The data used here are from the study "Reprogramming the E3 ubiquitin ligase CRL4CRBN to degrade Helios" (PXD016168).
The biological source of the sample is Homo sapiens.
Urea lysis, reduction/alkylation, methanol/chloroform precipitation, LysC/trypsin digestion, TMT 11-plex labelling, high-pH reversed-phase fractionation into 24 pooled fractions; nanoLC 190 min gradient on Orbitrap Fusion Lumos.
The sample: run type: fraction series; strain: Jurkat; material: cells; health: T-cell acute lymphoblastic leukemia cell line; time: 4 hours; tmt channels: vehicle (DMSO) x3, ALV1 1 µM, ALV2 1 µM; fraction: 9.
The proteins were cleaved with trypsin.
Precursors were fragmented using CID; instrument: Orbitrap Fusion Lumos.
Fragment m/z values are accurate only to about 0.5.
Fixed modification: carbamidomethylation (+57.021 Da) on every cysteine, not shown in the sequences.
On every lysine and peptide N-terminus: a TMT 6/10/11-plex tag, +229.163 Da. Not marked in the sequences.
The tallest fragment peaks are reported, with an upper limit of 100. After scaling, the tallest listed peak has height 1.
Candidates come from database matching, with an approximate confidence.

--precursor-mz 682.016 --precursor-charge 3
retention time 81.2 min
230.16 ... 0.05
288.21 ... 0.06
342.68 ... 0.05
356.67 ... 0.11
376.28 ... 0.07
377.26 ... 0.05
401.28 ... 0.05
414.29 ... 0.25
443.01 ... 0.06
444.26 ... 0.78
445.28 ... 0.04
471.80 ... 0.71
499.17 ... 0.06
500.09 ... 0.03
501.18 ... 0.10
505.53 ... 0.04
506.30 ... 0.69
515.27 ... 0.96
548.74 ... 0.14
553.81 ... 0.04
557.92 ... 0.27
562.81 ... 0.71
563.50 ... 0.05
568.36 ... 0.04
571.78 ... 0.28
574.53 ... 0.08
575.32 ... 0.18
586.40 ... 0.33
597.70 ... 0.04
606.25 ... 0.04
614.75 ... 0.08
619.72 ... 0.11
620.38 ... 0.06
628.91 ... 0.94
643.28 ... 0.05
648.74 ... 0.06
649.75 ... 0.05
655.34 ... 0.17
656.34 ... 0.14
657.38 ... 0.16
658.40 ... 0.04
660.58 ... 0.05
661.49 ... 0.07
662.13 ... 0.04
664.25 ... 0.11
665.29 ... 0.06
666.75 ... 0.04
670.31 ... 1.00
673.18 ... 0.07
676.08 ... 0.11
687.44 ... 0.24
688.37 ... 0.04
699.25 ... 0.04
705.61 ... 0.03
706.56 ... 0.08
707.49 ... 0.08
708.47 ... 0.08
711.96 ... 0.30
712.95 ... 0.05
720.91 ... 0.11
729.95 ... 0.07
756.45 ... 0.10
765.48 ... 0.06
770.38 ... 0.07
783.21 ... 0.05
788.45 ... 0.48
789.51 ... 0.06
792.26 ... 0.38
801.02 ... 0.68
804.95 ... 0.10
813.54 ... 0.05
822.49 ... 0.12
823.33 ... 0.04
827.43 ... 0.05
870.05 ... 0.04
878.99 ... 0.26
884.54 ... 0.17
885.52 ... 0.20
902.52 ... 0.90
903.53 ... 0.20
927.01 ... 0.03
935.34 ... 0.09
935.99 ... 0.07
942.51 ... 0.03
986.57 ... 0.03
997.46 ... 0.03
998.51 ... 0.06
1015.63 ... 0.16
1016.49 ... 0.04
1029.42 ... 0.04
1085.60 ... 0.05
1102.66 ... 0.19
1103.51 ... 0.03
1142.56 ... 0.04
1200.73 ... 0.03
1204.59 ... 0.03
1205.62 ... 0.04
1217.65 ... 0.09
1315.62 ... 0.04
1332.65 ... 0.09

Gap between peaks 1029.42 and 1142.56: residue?
The difference is 113.14, which corresponds to leucine or isoleucine (L/I), residue mass 113.08.

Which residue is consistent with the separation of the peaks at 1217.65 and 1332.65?
Observed difference: 115.00. Matching residue: aspartate (D). Residue mass: 115.03.

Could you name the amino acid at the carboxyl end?
Arginine (R).

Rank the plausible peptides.
VDMHDDSLNTTANLIR (0.99)

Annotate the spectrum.
- 670.31: b10-18(2+) or y6-17
- 515.27: y4
- 628.91: b9(2+)
- 902.52: y8
- 444.26: b2
- 471.80: b6(2+)
- 562.81: b8-18(2+)
- 801.02: y14(2+)
- 788.45: y7
- 586.40: y5
- 571.78: b8(2+)
- 878.99: b14(2+)
- 414.29: b5(2+)
- 687.44: y6
- 903.53: y8 13C
- 885.52: y8-17
- 1102.66: y10
- 575.32: b3
- 884.54: y8-18
- 1015.63: y9
- 822.49: b13(2+)
- 676.08: parent-18(3+)
- 619.72: b9-18(2+)
- 356.67: b4(2+)
- 720.91: b11-18(2+)
- 756.45: b12-18(2+)
- 1217.65: y11
- 935.34: b15(2+)
- 1332.65: y12
- 729.95: b11(2+)
- 288.21: y2
- 789.51: y7 13C
- 765.48: b12(2+)
- 827.43: b5
- 401.28: y3
- 445.28: b2 13C
- 688.37: y6 13C
- 568.36: y5-18
- 1029.42: b7
- 1016.49: y9 13C
- 1142.56: b8
- 942.51: b6
- 1103.51: y10 13C

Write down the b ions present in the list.
b2, b3, b4, b5, b6, b7, b8, b9, b11, b12, b13, b14 and b15.

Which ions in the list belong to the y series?
y2, y3, y4, y5, y6, y7, y8, y9, y10, y11, y12 and y14.